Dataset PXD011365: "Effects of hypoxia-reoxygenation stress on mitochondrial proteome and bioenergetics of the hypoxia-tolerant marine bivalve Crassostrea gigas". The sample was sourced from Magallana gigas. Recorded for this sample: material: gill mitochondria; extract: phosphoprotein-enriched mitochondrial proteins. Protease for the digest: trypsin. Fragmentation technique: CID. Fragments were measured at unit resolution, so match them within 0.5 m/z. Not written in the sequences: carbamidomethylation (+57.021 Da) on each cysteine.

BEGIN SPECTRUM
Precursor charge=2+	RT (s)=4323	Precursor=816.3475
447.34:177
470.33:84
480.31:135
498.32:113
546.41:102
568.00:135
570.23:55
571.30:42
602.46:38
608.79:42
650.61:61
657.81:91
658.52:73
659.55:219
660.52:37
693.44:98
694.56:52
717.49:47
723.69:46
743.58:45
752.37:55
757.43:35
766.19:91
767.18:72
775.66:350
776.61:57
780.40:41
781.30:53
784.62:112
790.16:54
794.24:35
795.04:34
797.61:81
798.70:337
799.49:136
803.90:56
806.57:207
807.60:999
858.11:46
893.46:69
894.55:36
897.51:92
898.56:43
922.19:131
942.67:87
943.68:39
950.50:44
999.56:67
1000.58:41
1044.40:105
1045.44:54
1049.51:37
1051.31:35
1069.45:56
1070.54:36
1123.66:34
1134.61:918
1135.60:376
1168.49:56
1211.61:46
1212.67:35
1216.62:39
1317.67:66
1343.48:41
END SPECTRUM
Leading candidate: QWTGDM[Oxidation]GFM[Oxidation]VGTNR 99%
Calculated monoisotopic mass: 1630.6868 Da
Precursor error: -3.9 ppm
Matched intensity: 34%
Bonds covered: 9 of 13
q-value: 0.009
Peak assignments:
447.34: y4
546.41: y5
570.23: b5-18
659.55: y12^2
693.44: y6
694.56: y6 iso1
717.49: b6-18
752.37: y13^2
807.60: prec-18^2
897.51: y8
898.56: y8 iso1
1044.40: y9
1045.44: y9 iso1
1069.45: b9-17
1070.54: b9-17 iso1
1168.49: b10-17
1216.62: y11
1317.67: y12
1343.48: b12